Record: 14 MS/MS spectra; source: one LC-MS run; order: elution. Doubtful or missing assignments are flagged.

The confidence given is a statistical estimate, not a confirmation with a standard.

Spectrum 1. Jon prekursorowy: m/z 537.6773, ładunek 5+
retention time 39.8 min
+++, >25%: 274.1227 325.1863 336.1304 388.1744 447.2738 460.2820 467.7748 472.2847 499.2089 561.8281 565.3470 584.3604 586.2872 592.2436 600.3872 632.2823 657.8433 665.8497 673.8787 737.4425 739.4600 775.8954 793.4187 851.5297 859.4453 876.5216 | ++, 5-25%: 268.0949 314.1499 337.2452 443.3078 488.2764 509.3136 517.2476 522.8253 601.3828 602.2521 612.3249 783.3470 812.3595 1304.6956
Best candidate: VVESSSYYGKGYQDVEHRKPSIR [60%]
Labelled peaks:
- 447.2738: y7²⁺
- 472.2847: y4
- 600.3872: y5
- 673.8787: y11-H2O²⁺
- 739.4600: y6-NH3
- 876.5216: y7-NH3

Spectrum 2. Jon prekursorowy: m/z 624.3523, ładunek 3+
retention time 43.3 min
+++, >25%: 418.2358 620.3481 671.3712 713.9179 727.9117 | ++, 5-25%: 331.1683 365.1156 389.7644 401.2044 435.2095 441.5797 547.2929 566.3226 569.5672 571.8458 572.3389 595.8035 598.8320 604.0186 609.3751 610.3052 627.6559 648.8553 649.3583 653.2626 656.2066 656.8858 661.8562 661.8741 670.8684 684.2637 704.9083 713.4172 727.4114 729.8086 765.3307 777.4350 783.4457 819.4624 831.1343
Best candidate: TLRQAIRVEGDTLPSSK [90%]
Modifications: none; Monoisotopic mass: 1870.0272 Da; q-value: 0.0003
Labelled peaks:
- 401.2044: y4-NH3
- 418.2358: y4
- 620.3481: b11²⁺
- 661.8562: b12-H2O²⁺
- 670.8684: b12²⁺
- 727.4114: b13²⁺
- 727.9117: b13²⁺ iso1
- 819.4624: b15²⁺

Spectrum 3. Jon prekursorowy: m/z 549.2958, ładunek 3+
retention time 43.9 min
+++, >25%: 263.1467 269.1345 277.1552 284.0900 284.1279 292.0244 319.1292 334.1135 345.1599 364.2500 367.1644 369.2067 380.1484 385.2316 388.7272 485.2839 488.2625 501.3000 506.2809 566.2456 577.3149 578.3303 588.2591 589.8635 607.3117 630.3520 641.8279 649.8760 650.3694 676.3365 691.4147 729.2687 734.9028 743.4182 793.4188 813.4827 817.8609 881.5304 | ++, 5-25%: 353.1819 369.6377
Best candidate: KVYTDVSYLAC[Carbamidomethyl]AKK [90%]
Modifications: carbamidomethylation on C11; Monoisotopic mass: 1644.8545 Da; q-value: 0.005
Labelled peaks:
- 345.1599: LAC[Carbamidomethyl] internal
- 380.1484: YTD internal
- 488.2625: y4-H2O
- 506.2809: y4
- 577.3149: y5
- 607.3117: b5
- 793.4188: b7

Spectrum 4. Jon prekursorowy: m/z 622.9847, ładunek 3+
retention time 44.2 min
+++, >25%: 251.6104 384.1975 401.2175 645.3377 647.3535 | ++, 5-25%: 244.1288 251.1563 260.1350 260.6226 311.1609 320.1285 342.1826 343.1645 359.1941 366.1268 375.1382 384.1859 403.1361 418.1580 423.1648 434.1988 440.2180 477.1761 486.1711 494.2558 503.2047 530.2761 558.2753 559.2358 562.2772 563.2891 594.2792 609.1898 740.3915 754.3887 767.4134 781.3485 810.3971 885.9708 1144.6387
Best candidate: IHGANC[Carbamidomethyl]AGVDKVPFPER [90%]
Modifications: carbamidomethylation on C6; Monoisotopic mass: 1865.9207 Da; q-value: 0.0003
Labelled peaks:
- 342.1826: PFP internal
- 384.1859: y3-NH3
- 401.2175: y3
- 403.1361: GANC[Carbamidomethyl] internal
- 530.2761: y4-H2O
- 562.2772: b11²⁺
- 645.3377: y5
- 781.3485: b8

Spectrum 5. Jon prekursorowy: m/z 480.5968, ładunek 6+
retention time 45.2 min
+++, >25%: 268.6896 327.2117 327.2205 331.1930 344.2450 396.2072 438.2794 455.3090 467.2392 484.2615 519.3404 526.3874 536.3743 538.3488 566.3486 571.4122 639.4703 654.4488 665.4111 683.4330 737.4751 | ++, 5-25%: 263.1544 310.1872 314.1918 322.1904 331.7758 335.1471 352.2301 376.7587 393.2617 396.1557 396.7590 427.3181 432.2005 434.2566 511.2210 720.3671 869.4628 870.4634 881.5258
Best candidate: RLGKVQMLAQAAEEHPLHGGTGIAHTR [60%]
Labelled peaks:
- 268.6896: b5-H2O²⁺
- 310.1872: b3-NH3
- 322.1904: IAH internal
- 327.2117: b3
- 438.2794: b4-NH3
- 455.3090: b4
- 467.2392: y4-NH3
- 484.2615: y4
- 536.3743: b5-H2O
- 665.4111: b6-NH3
- 869.4628: y9
- 870.4634: y25³⁺

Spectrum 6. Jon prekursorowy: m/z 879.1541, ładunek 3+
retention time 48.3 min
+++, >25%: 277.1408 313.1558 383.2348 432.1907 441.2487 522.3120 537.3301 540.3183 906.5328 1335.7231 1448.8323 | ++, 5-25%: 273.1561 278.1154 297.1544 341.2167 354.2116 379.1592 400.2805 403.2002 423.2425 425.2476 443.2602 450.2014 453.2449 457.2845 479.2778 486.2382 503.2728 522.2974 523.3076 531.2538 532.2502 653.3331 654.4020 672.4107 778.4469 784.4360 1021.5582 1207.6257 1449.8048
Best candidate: AYNTVVPASGKVLTGGVDANALHRPK [60%]
Labelled peaks:
- 273.1561: SGK internal
- 432.1907: b4-H2O
- 441.2487: PASGK internal
- 450.2014: b4
- 537.3301: y4
- 540.3183: PASGKV internal
- 906.5328: y8
- 1021.5582: y9
- 1335.7231: y13

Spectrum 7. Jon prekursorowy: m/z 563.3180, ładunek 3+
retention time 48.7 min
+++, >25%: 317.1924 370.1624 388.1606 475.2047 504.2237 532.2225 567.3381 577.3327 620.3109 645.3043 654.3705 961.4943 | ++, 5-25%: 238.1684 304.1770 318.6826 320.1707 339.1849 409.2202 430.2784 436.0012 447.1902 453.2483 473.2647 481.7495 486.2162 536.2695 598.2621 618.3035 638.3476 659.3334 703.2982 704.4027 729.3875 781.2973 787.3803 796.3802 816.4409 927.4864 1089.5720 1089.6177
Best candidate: IAFLGPKGSYSHLAAR [90%]
Modifications: none; Monoisotopic mass: 1686.9206 Da; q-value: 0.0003
Labelled peaks:
- 317.1924: y3
- 318.6826: y6-H2O²⁺
- 388.1606: YSH internal
- 409.2202: y7²⁺
- 430.2784: y4
- 567.3381: y5
- 654.3705: y6
- 961.4943: y9

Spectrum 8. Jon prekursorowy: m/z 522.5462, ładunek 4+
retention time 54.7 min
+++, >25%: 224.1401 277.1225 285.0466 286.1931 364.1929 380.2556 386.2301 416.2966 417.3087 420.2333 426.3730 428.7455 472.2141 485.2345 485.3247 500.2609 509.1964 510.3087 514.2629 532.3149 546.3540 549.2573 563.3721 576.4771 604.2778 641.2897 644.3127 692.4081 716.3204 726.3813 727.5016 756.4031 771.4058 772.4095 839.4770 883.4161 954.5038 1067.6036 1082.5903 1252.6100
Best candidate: KVEERELPELTAEFIKR [90%]
Modifications: none; Monoisotopic mass: 2086.1423 Da; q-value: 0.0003
Labelled peaks:
- 286.1931: y2-NH3
- 416.2966: y3
- 563.3721: y4
- 692.4081: y5
- 771.4058: b6

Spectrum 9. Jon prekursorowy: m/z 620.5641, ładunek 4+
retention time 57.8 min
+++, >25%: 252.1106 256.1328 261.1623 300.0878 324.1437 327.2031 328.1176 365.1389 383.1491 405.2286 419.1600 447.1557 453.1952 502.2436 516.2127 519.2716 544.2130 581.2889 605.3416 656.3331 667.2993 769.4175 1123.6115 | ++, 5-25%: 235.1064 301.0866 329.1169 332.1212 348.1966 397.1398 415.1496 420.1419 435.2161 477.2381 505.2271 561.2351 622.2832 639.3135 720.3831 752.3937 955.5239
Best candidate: TPDDSFLEWHKPASVLHNMVR [90%]
Modifications: none; Monoisotopic mass: 2478.2114 Da; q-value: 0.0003
Labelled peaks:
- 256.1328: PAS internal
- 328.1176: PDD internal
- 348.1966: SFL internal
- 383.1491: HNM internal
- 405.2286: y3
- 415.1496: PDDS internal
- 477.2381: SFLE internal
- 502.2436: y4-NH3
- 519.2716: y4
- 581.2889: EWHK internal
- 605.3416: PASVLH internal
- 639.3135: y5-NH3
- 656.3331: y5
- 752.3937: y6-NH3
- 769.4175: y6
- 955.5239: y8
- 1123.6115: y10

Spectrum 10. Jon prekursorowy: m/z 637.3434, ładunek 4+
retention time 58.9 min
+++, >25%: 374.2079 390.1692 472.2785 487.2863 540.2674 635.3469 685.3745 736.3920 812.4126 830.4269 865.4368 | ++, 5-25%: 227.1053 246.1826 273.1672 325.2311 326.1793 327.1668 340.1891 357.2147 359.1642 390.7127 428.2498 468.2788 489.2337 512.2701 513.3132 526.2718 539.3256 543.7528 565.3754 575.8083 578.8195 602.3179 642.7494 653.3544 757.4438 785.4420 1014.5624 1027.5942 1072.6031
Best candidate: SGKTLDEVKPEIAELAETYPEVK [90%]
Modifications: none; Monoisotopic mass: 2545.3163 Da; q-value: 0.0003
Labelled peaks:
- 246.1826: y2
- 340.1891: PEI internal
- 357.2147: y3-H2O
- 374.2079: b4
- 390.1692: YPE internal
- 472.2785: y4
- 487.2863: b5
- 489.2337: YPEV internal
- 540.2674: PEIAE internal
- 602.3179: b6
- 635.3469: y5
- 653.3544: PEIAEL internal
- 736.3920: y6
- 812.4126: b8-H2O
- 830.4269: b8
- 865.4368: y7

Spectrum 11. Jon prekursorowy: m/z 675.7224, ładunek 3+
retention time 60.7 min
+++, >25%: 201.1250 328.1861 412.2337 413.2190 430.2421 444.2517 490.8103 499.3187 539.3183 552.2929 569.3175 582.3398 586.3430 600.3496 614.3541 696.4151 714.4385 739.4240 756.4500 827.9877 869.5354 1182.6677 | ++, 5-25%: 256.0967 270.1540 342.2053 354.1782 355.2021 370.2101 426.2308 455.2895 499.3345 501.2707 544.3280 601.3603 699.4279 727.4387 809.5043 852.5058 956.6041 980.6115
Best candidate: SNAVDLIISDKIGLPGTRR [90%]
Modifications: none; Monoisotopic mass: 2024.1378 Da; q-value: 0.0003
Labelled peaks:
- 201.1250: IS internal
- 256.0967: b3-NH3
- 328.1861: VDL internal
- 342.2053: DLI internal
- 354.1782: b4-H2O
- 412.2337: PGTR internal
- 455.2895: DLII internal
- 490.8103: y9-NH3²⁺
- 499.3187: y9²⁺
- 569.3175: y5-NH3
- 586.3430: y5
- 600.3496: y11²⁺
- 699.4279: y6
- 739.4240: y7-NH3
- 756.4500: y7
- 852.5058: y8-NH3
- 869.5354: y8
- 980.6115: y9-NH3
- 1182.6677: y11-NH3

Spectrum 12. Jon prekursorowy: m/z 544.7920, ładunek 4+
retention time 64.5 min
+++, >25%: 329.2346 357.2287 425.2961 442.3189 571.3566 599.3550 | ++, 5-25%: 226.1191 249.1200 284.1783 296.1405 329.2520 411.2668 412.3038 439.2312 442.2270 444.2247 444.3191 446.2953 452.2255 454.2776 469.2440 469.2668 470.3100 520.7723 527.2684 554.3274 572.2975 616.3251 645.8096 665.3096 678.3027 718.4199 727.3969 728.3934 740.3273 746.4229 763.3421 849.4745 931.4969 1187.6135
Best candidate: RISLEFMLEQANKFANHK [90%]
Modifications: none; Monoisotopic mass: 2175.1259 Da; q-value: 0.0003
Labelled peaks:
- 329.2346: a3
- 357.2287: b3
- 439.2312: b7²⁺
- 442.3189: a4
- 452.2255: y4-NH3
- 469.2440: y4
- 470.3100: b4
- 520.7723: y9-NH3²⁺
- 571.3566: a5
- 599.3550: b5
- 616.3251: y5
- 727.3969: y6-NH3
- 746.4229: b6

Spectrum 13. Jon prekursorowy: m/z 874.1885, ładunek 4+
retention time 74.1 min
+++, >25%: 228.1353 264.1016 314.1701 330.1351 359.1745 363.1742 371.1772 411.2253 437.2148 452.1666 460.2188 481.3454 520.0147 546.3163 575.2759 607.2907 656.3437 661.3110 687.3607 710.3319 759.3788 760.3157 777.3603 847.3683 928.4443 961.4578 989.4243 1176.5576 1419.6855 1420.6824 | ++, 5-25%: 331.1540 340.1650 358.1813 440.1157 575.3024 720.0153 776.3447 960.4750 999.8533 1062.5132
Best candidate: MNTINIAKNDFSDIELAAIPFNTLADHYGER [60%]
Labelled peaks:
- 314.1701: ELA internal
- 331.1540: y5²⁺
- 359.1745: PFN internal
- 437.2148: LADH internal
- 460.2188: b4
- 661.3110: y5
- 687.3607: b6
- 710.3319: y12²⁺
- 776.3447: y6
- 847.3683: y7
- 1419.6855: y12
- 1420.6824: y12 iso1

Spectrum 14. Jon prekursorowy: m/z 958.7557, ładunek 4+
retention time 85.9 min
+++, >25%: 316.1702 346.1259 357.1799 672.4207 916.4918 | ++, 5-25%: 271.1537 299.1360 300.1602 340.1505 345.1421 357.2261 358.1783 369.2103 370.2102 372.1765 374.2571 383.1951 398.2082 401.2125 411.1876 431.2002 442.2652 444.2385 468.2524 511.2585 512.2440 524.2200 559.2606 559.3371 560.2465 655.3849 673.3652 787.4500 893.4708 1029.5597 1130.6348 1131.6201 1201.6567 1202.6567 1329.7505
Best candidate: AMLQDIATLTGGTVISEEIGMELEKATLEDLGQAKR [90%]
Modifications: none; Monoisotopic mass: 3830.9646 Da; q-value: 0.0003
Labelled peaks:
- 300.1602: DIA internal
- 316.1702: b3
- 346.1259: SEE internal
- 357.1799: LQD internal
- 357.2261: y3-NH3
- 370.2102: LGQA internal
- 372.1765: EEI internal
- 374.2571: y3
- 431.2002: EIGM internal
- 444.2385: b4
- 559.2606: b5
- 559.3371: y5
- 655.3849: y6-NH3
- 672.4207: y6
- 787.4500: y7
- 916.4918: y8
- 1029.5597: y9
- 1130.6348: y10
- 1201.6567: y11
- 1202.6567: y11 iso1
- 1329.7505: y12

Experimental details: For digestion, trypsin was used.